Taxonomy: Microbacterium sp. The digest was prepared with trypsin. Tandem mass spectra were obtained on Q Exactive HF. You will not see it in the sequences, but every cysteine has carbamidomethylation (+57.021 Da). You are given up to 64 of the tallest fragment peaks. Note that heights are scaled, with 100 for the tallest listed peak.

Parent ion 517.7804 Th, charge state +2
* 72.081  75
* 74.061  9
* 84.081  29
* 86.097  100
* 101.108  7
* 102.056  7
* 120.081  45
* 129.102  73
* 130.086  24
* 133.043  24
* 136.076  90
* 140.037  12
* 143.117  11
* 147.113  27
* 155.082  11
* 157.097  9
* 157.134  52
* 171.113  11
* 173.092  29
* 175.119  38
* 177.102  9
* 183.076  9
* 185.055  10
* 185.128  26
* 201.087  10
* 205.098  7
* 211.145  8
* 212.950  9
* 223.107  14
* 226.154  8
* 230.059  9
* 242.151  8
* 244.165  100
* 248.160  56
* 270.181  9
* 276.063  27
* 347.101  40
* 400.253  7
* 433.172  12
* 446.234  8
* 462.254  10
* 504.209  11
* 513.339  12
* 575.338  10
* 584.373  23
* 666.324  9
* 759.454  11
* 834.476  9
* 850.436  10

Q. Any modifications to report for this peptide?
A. The answer is no.

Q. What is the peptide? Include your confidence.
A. EASYALGVPK
Probability correct: 99%

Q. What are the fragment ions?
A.
y1: 147.113
y2: 244.165
y4: 400.253
y5: 513.339
y6: 584.373
y8: 834.476
b2: 201.087
y1-H2O: 129.102
y1-NH3: 130.086
y2-H2O: 226.154
b2-H2O: 183.076
b4-H2O: 433.172
b5-H2O: 504.209
a1: 102.056
a2: 173.092
internal LG-CO: 143.117
internal GV: 157.097
internal AL-CO: 157.134
internal LG: 171.113
internal AL: 185.128
internal ALG: 242.151
internal LGV: 270.181
immonium V: 72.081
immonium K-NH3: 84.081
immonium L/I: 86.097
immonium K: 101.108
immonium Y: 136.076

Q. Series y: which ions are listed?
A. y1, y2, y4, y5, y6 and y8.

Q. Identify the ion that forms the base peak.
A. m/z 244.165 is y2: the last 2 residues (PK), charge 1+.

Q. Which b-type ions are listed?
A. b2.